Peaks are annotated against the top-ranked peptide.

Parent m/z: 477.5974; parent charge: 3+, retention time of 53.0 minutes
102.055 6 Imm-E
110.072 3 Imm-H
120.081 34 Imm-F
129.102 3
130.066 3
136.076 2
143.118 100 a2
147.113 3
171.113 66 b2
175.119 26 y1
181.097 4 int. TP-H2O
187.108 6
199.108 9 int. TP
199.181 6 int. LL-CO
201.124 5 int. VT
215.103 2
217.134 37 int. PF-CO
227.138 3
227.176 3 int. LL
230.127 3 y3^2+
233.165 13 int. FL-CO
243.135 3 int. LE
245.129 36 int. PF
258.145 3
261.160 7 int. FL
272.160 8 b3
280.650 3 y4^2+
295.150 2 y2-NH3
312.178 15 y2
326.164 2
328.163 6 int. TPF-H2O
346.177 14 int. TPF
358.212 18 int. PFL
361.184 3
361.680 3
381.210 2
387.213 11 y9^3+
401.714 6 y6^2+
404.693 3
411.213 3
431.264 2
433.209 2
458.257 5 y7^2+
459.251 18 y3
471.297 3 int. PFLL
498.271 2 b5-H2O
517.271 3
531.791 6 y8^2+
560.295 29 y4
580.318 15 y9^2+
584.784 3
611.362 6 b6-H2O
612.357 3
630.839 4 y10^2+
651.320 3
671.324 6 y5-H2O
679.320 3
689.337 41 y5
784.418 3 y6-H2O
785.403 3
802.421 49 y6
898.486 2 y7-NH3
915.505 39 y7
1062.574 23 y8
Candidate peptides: {"AVTPFLLETFHR": 0.99}
Elemental formula: C68H103N17O17 | Calculated mass: 1429.7718 Da | Precursor error: -1.0 ppm | Explained intensity: 92% | Bonds covered: 10 of 11 | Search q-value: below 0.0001 | Protein match: Pseudouridine-5'-phosphate glycosidase (psuG, Q0RBB8)

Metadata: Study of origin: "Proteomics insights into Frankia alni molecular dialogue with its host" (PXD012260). Taxon: Frankia alni ACN14a. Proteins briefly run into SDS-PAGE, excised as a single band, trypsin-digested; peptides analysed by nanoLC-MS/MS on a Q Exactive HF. Sample details: strain: ACN14a. The peptides result from digestion with trypsin.